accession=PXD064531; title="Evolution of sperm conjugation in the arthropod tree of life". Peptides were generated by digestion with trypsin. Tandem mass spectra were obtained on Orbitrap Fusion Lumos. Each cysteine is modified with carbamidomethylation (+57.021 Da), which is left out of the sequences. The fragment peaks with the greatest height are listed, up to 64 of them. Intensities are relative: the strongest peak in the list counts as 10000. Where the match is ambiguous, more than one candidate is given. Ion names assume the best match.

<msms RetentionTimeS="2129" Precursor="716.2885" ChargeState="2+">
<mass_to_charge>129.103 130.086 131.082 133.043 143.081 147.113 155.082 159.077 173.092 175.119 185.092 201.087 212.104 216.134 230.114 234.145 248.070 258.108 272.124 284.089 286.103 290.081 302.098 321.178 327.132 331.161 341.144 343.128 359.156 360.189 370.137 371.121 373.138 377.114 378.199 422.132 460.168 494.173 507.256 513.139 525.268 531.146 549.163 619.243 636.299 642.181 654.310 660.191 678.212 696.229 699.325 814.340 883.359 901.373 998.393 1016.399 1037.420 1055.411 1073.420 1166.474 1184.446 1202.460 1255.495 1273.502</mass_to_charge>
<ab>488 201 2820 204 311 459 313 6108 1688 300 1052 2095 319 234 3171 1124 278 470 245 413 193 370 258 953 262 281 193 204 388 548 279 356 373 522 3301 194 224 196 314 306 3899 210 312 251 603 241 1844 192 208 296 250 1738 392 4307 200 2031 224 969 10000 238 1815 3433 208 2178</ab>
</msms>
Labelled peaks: 147.11 -> y1 | 234.15 -> y2 | 321.18 -> y3 | 378.20 -> y4 | 525.27 -> y5 | 654.31 -> y6 | 814.34 -> y7 | 901.37 -> y8 | 1016.40 -> y9 | 1073.42 -> y10 | 1202.46 -> y11 | 1273.50 -> y12 | 159.08 -> b2 | 230.11 -> b3 | 359.16 -> b4 | 129.10 -> y1-H2O | 130.09 -> y1-NH3 | 216.13 -> y2-H2O | 360.19 -> y4-H2O | 507.26 -> y5-H2O | 636.30 -> y6-H2O | 883.36 -> y8-H2O | 998.39 -> y9-H2O | 1055.41 -> y10-H2O | 1184.45 -> y11-H2O | 1255.50 -> y12-H2O | 212.10 -> b3-H2O | 341.14 -> b4-H2O | 131.08 -> a2 | 331.16 -> a4 | 143.08 -> internal AA | 173.09 -> internal AE-CO | 201.09 -> internal AE | 248.07 -> internal SC | 258.11 -> internal AEG | 272.12 -> internal AAE | 284.09 -> internal EGD-H2O | 290.08 -> internal CE | 302.10 -> internal EGD | 373.14 -> internal AEGD | 377.11 -> internal SCE | 494.17 -> internal CEFG | 133.04 -> immonium C(cam)
Candidate: SAAEGDSCEFGSSK
ID confidence: 99%
Alternatives: none found
PTMs: only the fixed ones
Calculated mass: 1430.5620 Da
Precursor error: +0.3 ppm
Backbone bonds with an ion: 12 of 13
Protein: Phosphate carrier protein, mitochondrial (g.14642, A0A1B6FKJ6)
Position in protein: 42-55
Termini: one end was not made by the enzyme